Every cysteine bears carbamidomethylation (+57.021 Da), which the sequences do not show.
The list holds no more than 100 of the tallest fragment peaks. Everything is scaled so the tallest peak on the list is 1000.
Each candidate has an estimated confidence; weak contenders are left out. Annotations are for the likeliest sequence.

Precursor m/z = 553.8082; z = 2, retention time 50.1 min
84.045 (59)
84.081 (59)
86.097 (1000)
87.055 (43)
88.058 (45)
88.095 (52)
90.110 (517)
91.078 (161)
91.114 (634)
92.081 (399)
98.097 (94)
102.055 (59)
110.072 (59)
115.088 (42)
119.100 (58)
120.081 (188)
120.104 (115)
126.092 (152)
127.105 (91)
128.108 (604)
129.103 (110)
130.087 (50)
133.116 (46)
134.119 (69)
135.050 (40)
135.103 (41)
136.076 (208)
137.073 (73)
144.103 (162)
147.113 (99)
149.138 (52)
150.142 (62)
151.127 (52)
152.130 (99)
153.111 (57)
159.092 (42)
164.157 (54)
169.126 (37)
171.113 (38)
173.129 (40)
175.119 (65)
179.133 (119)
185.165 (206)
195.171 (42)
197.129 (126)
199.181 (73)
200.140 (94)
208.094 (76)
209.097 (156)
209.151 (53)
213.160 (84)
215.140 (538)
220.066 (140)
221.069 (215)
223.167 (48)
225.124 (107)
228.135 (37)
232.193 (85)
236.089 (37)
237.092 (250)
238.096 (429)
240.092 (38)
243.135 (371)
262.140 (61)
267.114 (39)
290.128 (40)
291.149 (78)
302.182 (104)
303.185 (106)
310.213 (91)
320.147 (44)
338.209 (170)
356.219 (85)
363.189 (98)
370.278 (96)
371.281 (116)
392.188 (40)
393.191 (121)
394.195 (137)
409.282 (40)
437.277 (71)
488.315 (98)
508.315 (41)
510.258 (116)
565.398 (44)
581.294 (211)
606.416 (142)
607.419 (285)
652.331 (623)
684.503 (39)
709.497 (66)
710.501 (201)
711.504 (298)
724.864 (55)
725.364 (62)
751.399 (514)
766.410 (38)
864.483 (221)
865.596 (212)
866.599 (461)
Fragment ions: 84.045: immonium E-H2O, 84.081: immonium K-NH3, 86.097: immonium L/I, 102.055: a1, 120.081: immonium F, 129.103: y1-H2O, 130.087: y1-NH3, 147.113: y1, 215.140: a2, 225.124: b2-H2O, 243.135: b2, 262.140: y2, 291.149: y5(2+), 338.209: b3-H2O, 356.219: b3, 363.189: y3, 437.277: b4-H2O, 508.315: b5-H2O, 510.258: y4, 581.294: y5, 652.331: y6, 751.399: y7, 864.483: y8
Rank 1: ELIVAAFTDK
Certainty: secure, 99%
PTMs: none; Molecular formula: C51H83N11O16; Monoisotopic mass: 1105.6019 Da; Precursor error: -0.1 ppm; Backbone bonds with an ion: 8 of 9; Observed mass: 1105.602 Da; Residues the ladder does not order: E1-L2

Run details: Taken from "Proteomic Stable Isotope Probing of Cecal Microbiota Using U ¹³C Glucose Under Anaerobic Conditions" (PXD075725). The sample: organism: mouse cecal microbiota; treatment: 100% U-13C glucose labelling; medium: deoxygenated M9 medium with 0.3 g/L sodium thioglycolate; setting: anaerobic incubation. The digestion used trypsin. Instrument: Orbitrap Fusion Lumos (fragmentation by HCD).